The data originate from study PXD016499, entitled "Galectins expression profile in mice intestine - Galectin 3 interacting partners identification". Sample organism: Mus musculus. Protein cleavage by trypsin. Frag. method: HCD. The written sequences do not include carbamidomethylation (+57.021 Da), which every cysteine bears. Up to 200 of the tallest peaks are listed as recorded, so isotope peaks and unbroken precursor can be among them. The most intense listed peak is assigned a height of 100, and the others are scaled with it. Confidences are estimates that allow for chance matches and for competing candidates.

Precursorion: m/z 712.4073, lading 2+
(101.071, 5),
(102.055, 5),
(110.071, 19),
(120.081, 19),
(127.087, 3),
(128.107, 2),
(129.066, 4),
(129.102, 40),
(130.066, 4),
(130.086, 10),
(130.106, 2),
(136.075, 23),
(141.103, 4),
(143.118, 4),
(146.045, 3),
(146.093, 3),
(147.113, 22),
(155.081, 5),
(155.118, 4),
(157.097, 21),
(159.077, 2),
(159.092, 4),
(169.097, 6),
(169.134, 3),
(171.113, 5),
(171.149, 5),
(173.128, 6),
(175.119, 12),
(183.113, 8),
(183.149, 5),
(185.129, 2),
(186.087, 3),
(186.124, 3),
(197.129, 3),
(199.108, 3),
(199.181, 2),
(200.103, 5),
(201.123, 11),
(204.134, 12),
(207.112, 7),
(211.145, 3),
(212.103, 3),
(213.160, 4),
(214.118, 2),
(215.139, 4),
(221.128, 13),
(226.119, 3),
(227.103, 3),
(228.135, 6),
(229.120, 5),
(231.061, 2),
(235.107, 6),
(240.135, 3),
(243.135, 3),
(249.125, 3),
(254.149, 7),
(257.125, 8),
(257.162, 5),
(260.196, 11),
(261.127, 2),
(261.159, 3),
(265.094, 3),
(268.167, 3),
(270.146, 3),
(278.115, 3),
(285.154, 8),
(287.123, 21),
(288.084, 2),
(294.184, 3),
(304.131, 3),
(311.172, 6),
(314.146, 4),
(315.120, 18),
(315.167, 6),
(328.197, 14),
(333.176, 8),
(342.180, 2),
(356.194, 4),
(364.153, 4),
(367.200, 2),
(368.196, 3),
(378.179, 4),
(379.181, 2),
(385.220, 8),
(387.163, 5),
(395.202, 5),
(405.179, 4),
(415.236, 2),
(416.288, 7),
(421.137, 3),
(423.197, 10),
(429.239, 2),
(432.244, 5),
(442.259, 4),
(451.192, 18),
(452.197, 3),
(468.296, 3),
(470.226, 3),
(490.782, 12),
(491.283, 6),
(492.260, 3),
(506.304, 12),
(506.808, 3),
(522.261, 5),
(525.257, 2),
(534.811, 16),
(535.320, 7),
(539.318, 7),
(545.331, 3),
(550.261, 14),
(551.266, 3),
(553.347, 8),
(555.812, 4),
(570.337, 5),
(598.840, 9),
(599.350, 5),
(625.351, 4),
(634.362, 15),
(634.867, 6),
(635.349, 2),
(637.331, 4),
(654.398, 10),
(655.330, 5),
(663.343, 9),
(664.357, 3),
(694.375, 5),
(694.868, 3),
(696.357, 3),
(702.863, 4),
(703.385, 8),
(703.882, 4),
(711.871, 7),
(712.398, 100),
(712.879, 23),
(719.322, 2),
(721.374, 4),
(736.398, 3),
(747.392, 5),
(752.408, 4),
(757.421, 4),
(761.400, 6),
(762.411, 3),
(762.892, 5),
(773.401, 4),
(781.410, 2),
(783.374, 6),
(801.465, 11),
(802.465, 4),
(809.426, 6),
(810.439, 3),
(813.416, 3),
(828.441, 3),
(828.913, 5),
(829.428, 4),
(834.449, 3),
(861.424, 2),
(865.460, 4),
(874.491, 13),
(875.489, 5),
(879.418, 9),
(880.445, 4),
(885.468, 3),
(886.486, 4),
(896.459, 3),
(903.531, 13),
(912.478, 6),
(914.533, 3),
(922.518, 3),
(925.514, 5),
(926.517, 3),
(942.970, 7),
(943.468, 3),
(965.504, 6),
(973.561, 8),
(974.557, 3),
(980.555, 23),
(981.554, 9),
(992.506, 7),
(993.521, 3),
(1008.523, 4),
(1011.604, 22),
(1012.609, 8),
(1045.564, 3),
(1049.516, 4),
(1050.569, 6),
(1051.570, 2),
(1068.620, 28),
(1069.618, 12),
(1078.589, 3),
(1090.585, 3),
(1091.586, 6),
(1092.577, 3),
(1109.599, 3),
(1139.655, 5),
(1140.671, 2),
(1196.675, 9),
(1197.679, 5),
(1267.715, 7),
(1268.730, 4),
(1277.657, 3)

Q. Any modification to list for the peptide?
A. No modifications to list.

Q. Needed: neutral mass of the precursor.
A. From (m/z − 1.00728) × 2 we get 1422.800 Da.

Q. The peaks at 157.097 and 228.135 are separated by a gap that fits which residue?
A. Gap: 71.038 | Match: alanine (A) | Residue mass: 71.037

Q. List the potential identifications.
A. GVAGAGPLFTHGVIK
How sure: almost certain, 99%

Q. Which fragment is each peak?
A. 129.102 a2, 1068.620 y10, 1011.604 y9, 147.113 y1, 157.097 b2, 110.071 imm H, 120.081 imm F, 534.811 y10(2+), 634.362 y13(2+), 328.197 a5, 1069.618 y10 iso1, 506.304 y9(2+), 801.465 y7, 260.196 y2, 130.086 y1-17, 654.398 y6, 598.840 y12(2+), 1196.675 y12, 553.347 y5, 1012.609 y9 iso1, 257.125 internal AGAG, 285.154 b4, 416.288 y4, 1267.715 y13, 634.867 y13(2+) iso1, 228.135 b3, 570.337 y11(2+), 395.202 b6-18, 1197.679 y12 iso1, 257.162 a4, 1139.655 y11, 200.103 internal AGA, 1008.523 b11, 356.194 b5, 625.351 y13-18(2+), 802.465 y7 iso1, 752.408 b9-18, 506.808 y9(2+) iso1, 492.260 b7-18, 268.167 internal GPL, 914.533 y8, 186.087 internal GAG, 226.119 internal AGP, 130.106 a2 iso1, 415.236 internal GPLF

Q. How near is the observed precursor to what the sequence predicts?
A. Calc. m/z 712.4064, error +1.2 ppm.

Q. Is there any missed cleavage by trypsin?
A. Missed cleavages: none.

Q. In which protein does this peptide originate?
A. NAD-dependent malic enzyme, mitochondrial (Me2, Q99KE1), residues 391 to 405.